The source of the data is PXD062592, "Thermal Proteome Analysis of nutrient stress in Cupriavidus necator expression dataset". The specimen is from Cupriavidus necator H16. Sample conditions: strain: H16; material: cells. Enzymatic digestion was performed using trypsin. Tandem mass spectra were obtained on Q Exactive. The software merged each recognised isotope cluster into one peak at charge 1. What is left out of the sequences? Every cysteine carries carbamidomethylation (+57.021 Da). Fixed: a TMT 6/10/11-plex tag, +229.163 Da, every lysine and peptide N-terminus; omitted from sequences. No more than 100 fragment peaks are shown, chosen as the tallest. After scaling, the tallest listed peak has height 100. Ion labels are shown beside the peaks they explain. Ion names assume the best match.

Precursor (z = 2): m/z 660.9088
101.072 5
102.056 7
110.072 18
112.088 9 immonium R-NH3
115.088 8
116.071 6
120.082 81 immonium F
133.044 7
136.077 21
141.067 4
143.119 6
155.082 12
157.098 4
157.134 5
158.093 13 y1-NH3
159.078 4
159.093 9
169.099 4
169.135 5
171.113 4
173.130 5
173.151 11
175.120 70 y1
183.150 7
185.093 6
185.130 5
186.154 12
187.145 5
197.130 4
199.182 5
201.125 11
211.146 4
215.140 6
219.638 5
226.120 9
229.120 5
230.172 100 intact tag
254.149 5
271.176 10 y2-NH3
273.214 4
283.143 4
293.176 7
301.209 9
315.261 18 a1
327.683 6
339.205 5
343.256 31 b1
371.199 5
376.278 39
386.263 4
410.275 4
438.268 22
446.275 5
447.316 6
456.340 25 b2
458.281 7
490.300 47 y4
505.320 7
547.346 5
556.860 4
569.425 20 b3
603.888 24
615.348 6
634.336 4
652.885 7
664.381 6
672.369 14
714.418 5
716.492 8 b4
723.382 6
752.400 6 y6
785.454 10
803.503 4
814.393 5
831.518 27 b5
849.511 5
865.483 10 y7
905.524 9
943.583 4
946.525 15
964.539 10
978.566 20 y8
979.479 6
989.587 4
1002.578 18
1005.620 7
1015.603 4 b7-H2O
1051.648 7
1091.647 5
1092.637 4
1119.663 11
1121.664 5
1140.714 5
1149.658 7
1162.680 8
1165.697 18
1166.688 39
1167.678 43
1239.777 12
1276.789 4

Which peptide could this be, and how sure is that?
LIIFDTTLR (confidence 99%)

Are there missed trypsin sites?
No, none.

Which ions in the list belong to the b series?
b1, b2, b3, b4 and b5.

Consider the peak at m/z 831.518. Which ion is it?
The signal at m/z 831.518 is annotated b5: the first 5 residues (LIIFD), charge 1+.